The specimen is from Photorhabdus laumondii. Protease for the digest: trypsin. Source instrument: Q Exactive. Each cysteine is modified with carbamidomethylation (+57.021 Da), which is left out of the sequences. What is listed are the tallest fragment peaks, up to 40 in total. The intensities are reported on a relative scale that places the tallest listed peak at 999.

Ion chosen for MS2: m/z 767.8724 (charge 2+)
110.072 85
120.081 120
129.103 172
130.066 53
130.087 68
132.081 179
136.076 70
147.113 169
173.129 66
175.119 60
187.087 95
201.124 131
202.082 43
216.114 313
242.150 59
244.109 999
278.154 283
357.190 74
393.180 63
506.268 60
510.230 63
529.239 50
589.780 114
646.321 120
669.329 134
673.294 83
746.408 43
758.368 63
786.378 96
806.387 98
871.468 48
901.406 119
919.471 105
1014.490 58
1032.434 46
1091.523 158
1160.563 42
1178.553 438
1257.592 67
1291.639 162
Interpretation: GWISGDLHYLDMK (99%)
Formula: C70H103N17O20S; Monoisotopic mass: 1533.7286 Da; Precursor error: +1.1 ppm; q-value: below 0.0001; Organism: Photorhabdus laumondii; Measured neutral mass: 1533.730 Da
Peaks accounted for: 110.072 = immonium H | 129.103 = y1-18 | 130.087 = y1-17 | 136.076 = immonium Y | 147.113 = y1 | 173.129 = internal IS-28 | 201.124 = internal IS | 216.114 = a2 | 244.109 = b2 | 278.154 = y2 | 357.190 = b3 | 393.180 = y3 | 506.268 = y4 | 529.239 = internal DLHY | 589.780 = y10^2+ | 646.321 = y11^2+ | 669.329 = y5 | 806.387 = y6 | 919.471 = y7 | 1091.523 = y9 | 1178.553 = y10 | 1257.592 = b11 | 1291.639 = y11